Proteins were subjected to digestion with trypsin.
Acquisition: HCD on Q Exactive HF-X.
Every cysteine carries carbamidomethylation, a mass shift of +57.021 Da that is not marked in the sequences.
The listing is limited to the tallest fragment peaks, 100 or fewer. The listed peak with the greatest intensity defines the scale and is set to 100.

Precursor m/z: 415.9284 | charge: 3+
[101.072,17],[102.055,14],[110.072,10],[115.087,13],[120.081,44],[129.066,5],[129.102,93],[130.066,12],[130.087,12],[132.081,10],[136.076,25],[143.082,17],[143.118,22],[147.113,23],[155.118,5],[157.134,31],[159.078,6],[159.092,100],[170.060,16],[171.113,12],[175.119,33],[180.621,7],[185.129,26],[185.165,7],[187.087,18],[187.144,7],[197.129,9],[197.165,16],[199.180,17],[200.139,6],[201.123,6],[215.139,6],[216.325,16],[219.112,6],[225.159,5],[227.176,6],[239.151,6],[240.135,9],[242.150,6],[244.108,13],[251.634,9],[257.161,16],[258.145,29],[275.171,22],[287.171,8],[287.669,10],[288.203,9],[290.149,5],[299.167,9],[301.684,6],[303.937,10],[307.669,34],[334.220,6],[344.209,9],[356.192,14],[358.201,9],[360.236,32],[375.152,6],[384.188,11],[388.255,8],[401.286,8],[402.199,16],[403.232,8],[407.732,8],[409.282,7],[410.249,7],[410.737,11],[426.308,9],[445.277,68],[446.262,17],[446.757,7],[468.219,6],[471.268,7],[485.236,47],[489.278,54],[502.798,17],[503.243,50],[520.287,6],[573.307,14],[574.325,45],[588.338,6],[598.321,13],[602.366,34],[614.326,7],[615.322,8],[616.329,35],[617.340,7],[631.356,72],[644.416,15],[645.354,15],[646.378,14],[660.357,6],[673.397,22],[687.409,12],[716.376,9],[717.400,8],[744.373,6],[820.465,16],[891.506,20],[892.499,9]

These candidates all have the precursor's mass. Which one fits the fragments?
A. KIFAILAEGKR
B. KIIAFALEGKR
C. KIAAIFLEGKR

Which one? B, KIIAFALEGKR. Count of matched b and y ions: 6 for A, 14 for B and 8 for C.

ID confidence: 0.99
Peak assignments: [(102.055, "Imm-E"), (120.081, "Imm-F"), (175.119, "y1"), (180.621, "y3²⁺"), (225.159, "b2-NH3"), (290.149, "internal AFA"), (301.684, "y5²⁺"), (360.236, "y3"), (403.232, "internal IAFA"), (409.282, "b4-NH3"), (410.249, "parent-NH3³⁺"), (410.737, "y7²⁺"), (426.308, "b4"), (446.262, "y8²⁺"), (471.268, "y4-H2O"), (489.278, "y4"), (502.798, "y9²⁺"), (602.366, "y5"), (644.416, "b6"), (673.397, "y6"), (820.465, "y7"), (891.506, "y8")]